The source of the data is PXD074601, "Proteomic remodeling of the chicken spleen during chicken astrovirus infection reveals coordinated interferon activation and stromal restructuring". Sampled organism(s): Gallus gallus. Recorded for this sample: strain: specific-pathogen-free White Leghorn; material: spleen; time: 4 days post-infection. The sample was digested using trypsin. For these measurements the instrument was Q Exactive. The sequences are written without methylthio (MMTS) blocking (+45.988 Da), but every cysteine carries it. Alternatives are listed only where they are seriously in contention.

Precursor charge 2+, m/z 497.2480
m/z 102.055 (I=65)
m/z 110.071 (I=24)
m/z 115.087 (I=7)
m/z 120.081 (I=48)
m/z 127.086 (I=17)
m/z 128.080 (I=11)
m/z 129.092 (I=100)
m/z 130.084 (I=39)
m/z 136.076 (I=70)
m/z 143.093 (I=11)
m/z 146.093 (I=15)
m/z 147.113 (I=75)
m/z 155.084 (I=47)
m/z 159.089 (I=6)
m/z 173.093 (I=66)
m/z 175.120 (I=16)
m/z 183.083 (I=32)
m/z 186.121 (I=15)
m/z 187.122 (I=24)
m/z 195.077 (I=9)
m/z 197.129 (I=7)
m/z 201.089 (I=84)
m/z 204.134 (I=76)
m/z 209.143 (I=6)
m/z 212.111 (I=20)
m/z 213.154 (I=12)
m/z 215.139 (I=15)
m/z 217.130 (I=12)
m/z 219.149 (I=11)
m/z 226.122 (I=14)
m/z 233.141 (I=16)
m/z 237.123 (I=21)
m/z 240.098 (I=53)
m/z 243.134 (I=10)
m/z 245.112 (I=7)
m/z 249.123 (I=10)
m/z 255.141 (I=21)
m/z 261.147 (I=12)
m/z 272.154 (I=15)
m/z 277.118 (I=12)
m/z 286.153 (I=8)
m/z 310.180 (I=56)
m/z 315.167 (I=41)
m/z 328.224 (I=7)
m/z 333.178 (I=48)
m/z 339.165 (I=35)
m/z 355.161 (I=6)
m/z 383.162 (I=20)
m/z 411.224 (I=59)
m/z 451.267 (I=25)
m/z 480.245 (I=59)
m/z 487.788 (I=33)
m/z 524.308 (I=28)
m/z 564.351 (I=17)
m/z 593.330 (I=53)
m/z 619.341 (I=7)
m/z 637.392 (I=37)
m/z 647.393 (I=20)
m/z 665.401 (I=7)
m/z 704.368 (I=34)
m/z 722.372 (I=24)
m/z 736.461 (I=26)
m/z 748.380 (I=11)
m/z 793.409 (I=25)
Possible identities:
#1 EAAELFEGK (99%)
Molecular formula: C44H68N10O16
Theoretical neutral mass: 992.4815 Da
Mass error: -0.0 ppm
Bond coverage: 7 of 8
Protein match: Endoplasmic reticulum protein 27 (LOC107048995, A0A8V0YG28)
Protein positions: 192-200
Measured neutral mass: 992.481 Da
Residues the ladder does not order: E1-A2
Identified fragments:
b2 201.09
y2 204.13
y1 147.11
a2 173.09
a1 102.06
y4 480.25
y5 593.33
immonium F 120.08
y3 333.18
y3-H2O 315.17
y6-H2O 704.37
y7 793.41
y6 722.37
int. EL-CO 215.14
int. FE 277.12
int. FE-CO 249.12
int. EL 243.13